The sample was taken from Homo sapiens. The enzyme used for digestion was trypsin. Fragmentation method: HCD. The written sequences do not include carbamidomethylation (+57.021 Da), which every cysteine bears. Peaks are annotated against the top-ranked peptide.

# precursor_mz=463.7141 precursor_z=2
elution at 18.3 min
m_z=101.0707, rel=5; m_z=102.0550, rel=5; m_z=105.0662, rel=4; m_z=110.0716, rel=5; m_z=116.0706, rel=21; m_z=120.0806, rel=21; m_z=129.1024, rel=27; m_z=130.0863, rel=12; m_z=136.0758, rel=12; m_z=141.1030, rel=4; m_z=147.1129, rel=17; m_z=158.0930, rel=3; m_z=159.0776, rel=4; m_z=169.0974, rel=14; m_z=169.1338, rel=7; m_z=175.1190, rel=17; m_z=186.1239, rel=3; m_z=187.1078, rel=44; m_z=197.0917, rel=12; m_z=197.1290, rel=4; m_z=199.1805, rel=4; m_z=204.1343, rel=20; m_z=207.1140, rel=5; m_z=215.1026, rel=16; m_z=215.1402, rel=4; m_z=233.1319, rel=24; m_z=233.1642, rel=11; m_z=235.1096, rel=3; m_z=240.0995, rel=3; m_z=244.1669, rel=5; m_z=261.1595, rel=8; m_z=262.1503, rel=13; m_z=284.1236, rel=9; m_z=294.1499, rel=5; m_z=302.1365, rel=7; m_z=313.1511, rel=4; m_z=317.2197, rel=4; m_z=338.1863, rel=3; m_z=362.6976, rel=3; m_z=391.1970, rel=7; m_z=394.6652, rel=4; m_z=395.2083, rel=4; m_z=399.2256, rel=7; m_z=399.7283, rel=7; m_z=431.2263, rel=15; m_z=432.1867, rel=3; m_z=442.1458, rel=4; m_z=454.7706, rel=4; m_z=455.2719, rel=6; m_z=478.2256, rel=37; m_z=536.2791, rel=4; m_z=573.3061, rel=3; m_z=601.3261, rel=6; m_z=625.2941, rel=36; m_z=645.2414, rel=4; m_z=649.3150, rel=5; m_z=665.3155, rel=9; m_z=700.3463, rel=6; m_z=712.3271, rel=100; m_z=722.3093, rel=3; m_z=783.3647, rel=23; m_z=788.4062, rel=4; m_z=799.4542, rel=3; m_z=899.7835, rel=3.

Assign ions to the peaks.
imm E at 102.06 | a1 at 116.07 | imm F at 120.08 | y1-17 at 158.09 | internal AS at 159.08 | y1 at 175.12 | a2 at 187.11 | b2-18 at 197.09 | internal SF-28 at 207.11 | b2 at 215.10 | internal SF at 235.11 | y2 at 262.15 | b3-18 at 284.12 | b3 at 302.14 | y5^2+ at 313.15 | y3 at 391.20 | y4 at 478.23 | y5 at 625.29 | y6 at 712.33 | y7 at 783.36

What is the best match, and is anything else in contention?
[+42.0106]-TASFSESR (prob. 0.99)

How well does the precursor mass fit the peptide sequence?
Computed m/z 463.7143, giving -0.5 ppm error.

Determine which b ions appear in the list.
b2 and b3.